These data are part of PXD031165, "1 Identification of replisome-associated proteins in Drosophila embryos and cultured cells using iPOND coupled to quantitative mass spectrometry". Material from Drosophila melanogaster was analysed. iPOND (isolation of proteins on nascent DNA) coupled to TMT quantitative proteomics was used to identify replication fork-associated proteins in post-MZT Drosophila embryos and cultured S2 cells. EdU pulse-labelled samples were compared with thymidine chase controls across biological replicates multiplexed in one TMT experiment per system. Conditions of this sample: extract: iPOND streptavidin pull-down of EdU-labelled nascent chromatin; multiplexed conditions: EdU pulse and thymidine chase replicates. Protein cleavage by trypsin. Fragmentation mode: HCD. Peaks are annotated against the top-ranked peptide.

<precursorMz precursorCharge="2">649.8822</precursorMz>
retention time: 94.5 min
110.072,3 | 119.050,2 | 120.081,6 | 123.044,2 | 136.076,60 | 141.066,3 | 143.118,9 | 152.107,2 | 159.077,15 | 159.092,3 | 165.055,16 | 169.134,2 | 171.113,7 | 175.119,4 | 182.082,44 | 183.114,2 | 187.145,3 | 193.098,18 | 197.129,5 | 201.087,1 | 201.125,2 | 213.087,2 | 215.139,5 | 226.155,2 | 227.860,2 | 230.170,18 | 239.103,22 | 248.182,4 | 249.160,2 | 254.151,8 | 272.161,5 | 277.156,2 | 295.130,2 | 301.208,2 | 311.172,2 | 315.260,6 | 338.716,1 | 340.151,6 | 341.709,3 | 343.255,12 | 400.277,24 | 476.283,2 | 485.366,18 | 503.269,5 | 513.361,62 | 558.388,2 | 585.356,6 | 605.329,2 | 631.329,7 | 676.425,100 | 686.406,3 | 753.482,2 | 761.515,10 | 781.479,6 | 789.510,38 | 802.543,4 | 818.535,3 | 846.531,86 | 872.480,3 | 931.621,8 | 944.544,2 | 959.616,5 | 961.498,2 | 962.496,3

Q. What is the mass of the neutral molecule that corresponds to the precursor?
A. That works out to 1297.750 Da: (m/z − 1.00728) × 2.

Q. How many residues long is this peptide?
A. Residues: 10.

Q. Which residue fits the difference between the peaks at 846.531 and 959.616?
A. The peaks are 113.085 apart, matching leucine or isoleucine (L/I) with residue mass 113.084.

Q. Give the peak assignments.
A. y1 (182.082) | y2 (239.103) | y3 (340.151) | b1 (343.255) | b2 (400.277) | b3 (513.361) | b4 (676.425) | b5 (789.510) | b6 (846.531) | b7 (959.616) | y6-H2O (605.329) | a1 (315.260) | a3 (485.366) | a5 (761.515) | a6 (818.535) | a7 (931.621) | int(TG-H2O) (141.066) | int(GL-CO) (143.118) | int(TG) (159.077) | int(GL) (171.113) | int(LT-CO) (187.145) | int(LT-H2O) (197.129) | int(LT) (215.139) | int(LY-CO) (249.160) | int(GLT-H2O) (254.151) | int(GLT) (272.161) | int(LY) (277.156) | immonium Y (136.076) | intact tag (230.170)

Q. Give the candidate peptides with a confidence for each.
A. (tmt)-LGLYLGLTGY
Chance of being right: 99%

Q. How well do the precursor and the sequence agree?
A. Calculation gives m/z 649.8815, hence an error of +1.1 ppm.

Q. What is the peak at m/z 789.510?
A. m/z 789.510 represents b5, namely the first 5 residues (LGLYL), charge 1+.

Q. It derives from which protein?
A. 3-hydroxyisobutyryl-CoA hydrolase, mitochondrial (Hibch, Q86BP1), residues 196 to 205.

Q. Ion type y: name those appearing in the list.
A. y1, y2 and y3.